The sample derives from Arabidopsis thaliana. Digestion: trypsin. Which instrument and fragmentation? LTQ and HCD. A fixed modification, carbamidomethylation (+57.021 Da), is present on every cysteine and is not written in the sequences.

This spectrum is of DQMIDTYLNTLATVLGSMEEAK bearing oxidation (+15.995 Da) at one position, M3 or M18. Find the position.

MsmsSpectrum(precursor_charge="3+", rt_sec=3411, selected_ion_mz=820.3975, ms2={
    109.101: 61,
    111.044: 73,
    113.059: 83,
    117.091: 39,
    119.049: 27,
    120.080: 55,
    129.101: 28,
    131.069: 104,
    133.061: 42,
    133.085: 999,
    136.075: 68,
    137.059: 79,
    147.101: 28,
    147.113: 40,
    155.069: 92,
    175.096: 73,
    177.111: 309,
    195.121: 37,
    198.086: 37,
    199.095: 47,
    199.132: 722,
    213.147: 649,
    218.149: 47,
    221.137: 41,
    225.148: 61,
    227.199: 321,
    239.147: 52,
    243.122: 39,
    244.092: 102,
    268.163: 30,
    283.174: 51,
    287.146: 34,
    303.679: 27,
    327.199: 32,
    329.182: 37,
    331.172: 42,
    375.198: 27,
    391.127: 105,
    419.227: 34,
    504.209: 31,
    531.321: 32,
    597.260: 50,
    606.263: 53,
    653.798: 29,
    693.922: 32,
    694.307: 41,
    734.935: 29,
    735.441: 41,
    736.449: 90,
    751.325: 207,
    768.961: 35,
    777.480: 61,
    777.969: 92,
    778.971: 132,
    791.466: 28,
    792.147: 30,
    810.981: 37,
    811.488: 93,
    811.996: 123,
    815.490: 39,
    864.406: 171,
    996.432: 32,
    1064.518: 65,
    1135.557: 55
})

The site of modification is M3; the peptide is DQM[Oxidation]IDTYLNTLATVLGSMEEAK. Judged by b3 at 391.127, y7 at 751.325 and y8 at 864.406, the fit is to M3 and not to M18.

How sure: firm, 99%
Peak annotations:
| m/z | ion |
|---|---|
| 147.113 | y1 |
| 218.149 | y2 |
| 694.307 | y6 |
| 751.325 | y7 |
| 864.406 | y8 |
| 1064.518 | y10 |
| 1135.557 | y11 |
| 244.092 | b2 |
| 391.127 | b3 |
| 504.209 | b4 |
| 996.432 | b8 |
| 129.101 | y1-H2O |
| 329.182 | y3-H2O |
| 136.075 | imm. Y |